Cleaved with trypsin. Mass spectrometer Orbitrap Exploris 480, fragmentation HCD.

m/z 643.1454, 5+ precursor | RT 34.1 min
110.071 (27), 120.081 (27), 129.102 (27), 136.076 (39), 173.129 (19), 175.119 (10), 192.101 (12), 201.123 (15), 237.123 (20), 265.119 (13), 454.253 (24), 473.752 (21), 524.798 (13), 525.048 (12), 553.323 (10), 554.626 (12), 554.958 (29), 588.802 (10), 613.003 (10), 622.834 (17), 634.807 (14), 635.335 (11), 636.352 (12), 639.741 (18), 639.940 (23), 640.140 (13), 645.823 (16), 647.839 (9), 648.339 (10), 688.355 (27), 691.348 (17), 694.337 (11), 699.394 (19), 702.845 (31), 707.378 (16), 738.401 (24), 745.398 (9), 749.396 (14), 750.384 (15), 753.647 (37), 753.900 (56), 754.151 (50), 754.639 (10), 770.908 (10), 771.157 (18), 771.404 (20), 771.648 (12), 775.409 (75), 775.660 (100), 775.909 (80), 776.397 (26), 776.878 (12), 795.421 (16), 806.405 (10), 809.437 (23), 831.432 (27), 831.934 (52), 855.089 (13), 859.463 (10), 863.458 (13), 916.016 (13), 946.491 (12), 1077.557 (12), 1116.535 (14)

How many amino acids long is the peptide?
Its length is 28 residues.

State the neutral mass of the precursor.
3210.691 Da, calculated as (m/z − 1.00728) × 5.

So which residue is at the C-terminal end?
R = arginine.

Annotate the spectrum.
175.119	y1 +R
454.253	y4 +AHA
553.323	y5 +V
738.401	y7 +NA
809.437	y8 +A
946.491	y9 +H
473.752	y9^2
622.834	y12^2 +ANI
688.355	y13^2 +M
795.421	y15^2 +TI
859.463	y16^2 +K
916.016	y17^2 +L
699.394	y19^3 +HK
201.123	b2 +LS
1116.535	b9
691.348	b11^2 +HK
613.003	b15^3
863.458	b22^3
173.129	a2
639.741	parent-NH3^5
110.071	H immonium
639.940	parent-NH3^5 iso1
640.140	parent-NH3^5 iso2

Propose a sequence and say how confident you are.
LSWTREEVDHKLKTIMANIHANAVAHAR (99%)

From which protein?
Glutamate dehydrogenase (Amuc_2051, B2UP90), residues 391 to 418.

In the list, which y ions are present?
y1, y4, y5, y7, y8, y9, y12, y13, y15, y16, y17 and y19.

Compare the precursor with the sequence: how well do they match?
The theoretical value, m/z 643.1439, yields a relative error of +2.3 ppm.

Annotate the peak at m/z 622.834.
The identity of the m/z 622.834 peak is y12^2: the last 12 residues (ANIHANAVAHAR), charge 2+.